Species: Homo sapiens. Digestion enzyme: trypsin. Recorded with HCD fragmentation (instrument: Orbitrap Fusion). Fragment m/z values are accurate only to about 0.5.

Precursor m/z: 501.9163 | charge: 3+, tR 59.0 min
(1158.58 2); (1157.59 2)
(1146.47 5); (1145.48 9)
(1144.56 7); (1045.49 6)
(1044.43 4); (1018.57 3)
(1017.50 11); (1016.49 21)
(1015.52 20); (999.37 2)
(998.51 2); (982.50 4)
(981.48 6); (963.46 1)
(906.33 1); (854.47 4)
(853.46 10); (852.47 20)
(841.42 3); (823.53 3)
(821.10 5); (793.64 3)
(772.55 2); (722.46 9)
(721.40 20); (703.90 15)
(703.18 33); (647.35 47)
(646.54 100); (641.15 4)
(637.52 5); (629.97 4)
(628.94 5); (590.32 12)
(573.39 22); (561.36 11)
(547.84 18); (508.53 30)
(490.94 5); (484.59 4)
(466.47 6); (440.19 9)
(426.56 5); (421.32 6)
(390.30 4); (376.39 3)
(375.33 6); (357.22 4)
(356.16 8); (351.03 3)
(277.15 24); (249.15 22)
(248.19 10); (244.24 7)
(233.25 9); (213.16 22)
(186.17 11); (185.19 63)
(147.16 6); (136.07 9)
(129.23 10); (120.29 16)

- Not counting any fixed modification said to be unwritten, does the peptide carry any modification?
  Negative.

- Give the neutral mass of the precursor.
  1502.727 Da = 3 × (m/z − 1.00728).

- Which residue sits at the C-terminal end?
  Lysine, written K.

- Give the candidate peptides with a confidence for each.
  VLFEYMMGRETK (confident, 99%)

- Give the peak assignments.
  Imm-F 120.29
Imm-Y 136.07
y1 147.16
a2 185.19
b2 213.16
y2 248.19
y8^2 508.53
y5 590.32
b10^2 628.94
y10^2 646.54
y11^2 703.18
y6 721.40
y6 isotope 722.46
y7 852.47
y7 isotope 853.46
y8-17 998.51
y8 1015.52
y9 1144.56

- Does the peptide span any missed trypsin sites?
  Yes; the enzyme missed 1, after R9.

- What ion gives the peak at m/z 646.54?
  That's y10^2 at m/z 646.54, in other words the last 10 residues (FEYMMGRETK), charge 2+.

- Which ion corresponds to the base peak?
  m/z 646.54 corresponds to y10^2, i.e. the last 10 residues (FEYMMGRETK), charge 2+.